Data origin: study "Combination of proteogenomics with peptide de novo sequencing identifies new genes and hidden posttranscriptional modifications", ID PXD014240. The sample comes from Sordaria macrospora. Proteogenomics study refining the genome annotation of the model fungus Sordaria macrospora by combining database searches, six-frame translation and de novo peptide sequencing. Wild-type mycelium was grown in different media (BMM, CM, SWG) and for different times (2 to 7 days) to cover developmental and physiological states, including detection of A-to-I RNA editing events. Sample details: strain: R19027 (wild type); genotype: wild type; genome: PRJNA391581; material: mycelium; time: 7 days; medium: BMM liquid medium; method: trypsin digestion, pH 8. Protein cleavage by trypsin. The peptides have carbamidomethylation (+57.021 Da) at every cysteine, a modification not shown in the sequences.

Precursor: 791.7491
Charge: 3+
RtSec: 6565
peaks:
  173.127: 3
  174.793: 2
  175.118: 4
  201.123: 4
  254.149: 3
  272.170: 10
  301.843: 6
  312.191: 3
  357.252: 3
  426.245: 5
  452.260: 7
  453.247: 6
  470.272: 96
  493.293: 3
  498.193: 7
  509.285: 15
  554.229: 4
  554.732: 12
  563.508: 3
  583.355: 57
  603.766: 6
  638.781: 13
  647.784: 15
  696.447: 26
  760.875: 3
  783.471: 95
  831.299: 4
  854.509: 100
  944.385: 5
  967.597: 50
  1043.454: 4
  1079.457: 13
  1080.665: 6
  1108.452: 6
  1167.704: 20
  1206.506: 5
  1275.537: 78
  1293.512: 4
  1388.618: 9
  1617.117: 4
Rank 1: YPGYM(ox)HNDLVSILASLIPTPR (99%)
Modified residues: oxidation on M5
Formula: C108H169N27O31S
Backbone bonds with an ion: 11 of 20
From protein: Tubulin gamma chain (SMACR_06124, A0A8S9A4Q2)
Position in protein: 245-265
Species: Sordaria macrospora
Precursor neutral mass: 2372.225 Da
Assigned peaks:
175.118: y1
272.170: y2
470.272: y4
583.355: y5
696.447: y6
783.471: y7
854.509: y8
967.597: y9
1080.665: y10
1167.704: y11
554.229: b9++
1206.506: b10
603.766: b10++
452.260: y4-H2O
453.247: y4-NH3
1043.454: b9-CH4SO
1275.537: b11-H2O
1388.618: b12-H2O
173.127: internal-SI-CO
201.123: internal-SI
312.191: internal-IPT